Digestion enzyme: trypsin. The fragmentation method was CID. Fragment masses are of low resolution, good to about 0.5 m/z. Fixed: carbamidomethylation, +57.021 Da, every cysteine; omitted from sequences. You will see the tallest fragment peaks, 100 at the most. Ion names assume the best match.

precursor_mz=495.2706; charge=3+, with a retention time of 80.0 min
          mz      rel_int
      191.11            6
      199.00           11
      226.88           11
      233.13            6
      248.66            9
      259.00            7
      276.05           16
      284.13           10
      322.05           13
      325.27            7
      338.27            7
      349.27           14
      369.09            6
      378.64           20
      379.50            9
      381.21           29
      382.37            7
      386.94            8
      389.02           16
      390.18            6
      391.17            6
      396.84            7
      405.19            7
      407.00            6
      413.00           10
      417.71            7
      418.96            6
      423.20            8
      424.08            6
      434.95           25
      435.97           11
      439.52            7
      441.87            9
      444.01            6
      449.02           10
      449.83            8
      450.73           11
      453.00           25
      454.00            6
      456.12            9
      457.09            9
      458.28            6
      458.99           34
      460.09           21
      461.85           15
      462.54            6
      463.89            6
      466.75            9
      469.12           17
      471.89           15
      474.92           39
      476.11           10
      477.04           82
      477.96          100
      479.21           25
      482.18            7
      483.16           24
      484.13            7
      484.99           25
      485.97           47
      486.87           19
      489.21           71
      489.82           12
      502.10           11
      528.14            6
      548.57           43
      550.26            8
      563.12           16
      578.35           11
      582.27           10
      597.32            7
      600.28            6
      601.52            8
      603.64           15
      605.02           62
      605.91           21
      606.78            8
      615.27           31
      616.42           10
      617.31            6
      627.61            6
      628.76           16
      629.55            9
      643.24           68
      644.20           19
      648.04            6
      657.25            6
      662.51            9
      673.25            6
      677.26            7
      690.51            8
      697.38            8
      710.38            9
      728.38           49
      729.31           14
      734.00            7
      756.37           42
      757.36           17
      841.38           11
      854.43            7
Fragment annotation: 284.13: y2 +HK, 381.21: y3 +P, 191.11: y3 2+, 643.24: y5 +FD, 756.37: y6 +L, 378.64: y6 2+, 548.57: y9 2+ +ILL, 605.02: y10 2+ +L, 662.51: y11 2+ +D, 276.05: b2 +CD, 615.27: b5 +LIL, 728.38: b6 +L, 841.38: b7 +L, 479.21: y4-NH3, 597.32: b5-H2O, 710.38: b6-H2O, 485.97: b8-H2O 2+, 489.21: p-H2O 3+, 382.37: y3 iso1, 616.42: b5 iso1, 644.20: y5 iso1, 729.31: b6 iso1, 757.36: y6 iso1
Rank 1: CDLILLLFDPHK
ID confidence: confident, 99%
Elemental formula: C69H110N16O18S; Precursor error: -0.3 ppm; Matched intensity: 38%; Residues the ladder does not order: F8-D9, H11-K12